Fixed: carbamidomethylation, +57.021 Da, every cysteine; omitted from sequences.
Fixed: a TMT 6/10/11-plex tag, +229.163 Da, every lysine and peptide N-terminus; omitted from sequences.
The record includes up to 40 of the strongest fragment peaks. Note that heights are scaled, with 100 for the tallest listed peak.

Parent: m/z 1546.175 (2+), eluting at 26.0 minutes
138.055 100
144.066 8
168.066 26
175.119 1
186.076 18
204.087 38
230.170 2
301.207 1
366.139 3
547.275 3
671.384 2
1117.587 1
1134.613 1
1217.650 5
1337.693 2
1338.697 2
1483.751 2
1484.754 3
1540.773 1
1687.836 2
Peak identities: 175.119 (y1 +R), 301.207 (b1 +A), 547.275 (b3 +MD), 138.055 (HexNAc fragment), 144.066 (HexNAc fragment), 168.066 (HexNAc-2H2O), 186.076 (HexNAc-H2O), 204.087 (HexNAc), 366.139 (HexHexNAc), 1134.613 (Y0), 1337.693 (Y1), 1483.751 (Y1+Fuc), 1540.773 (Y2), 230.170 (tag ion), 1338.697 (Y1 isotope), 1484.754 (Y1+Fuc isotope)
Peptide call: AMDNVTVR with an N-glycan of about 1956 Da, composition not settled, taking the precursor as the M+1 isotope peak
P(correct): 0.90

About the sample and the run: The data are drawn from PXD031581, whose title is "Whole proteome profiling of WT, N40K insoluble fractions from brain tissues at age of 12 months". Sample from Mus musculus. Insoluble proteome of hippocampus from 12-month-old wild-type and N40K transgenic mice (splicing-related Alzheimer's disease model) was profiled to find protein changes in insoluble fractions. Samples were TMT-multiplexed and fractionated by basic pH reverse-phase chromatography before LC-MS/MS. Cleavage enzyme: trypsin. The peptide ions were fragmented by HCD; the mass spectrometer was Q Exactive HF.